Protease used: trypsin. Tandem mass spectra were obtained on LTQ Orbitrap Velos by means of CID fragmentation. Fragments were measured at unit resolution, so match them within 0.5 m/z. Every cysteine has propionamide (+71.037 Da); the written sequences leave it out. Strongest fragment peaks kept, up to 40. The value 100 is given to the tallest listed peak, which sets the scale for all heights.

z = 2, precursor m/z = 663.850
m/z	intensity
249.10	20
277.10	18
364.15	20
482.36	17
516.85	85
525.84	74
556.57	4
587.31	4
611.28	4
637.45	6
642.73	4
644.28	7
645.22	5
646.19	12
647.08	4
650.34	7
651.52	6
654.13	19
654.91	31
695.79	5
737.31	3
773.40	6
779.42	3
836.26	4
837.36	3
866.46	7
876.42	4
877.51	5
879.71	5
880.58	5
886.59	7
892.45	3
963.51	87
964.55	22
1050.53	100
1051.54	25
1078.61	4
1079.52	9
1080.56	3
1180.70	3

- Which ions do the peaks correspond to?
  650.34 y5; 779.42 y6 +E; 866.46 y7 +S; 963.51 y8 +P; 482.36 y8++; 1050.53 y9 +S; 525.84 y9++; 277.10 b2 +YL; 364.15 b3 +S; 1180.70 b10; 516.85 y9-H2O++; 249.10 a2; 654.91 precursor-H2O++; 964.55 y8 13C; 1051.54 y9 13C

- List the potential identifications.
  1) YLSPSEYNILK - almost certain, 99%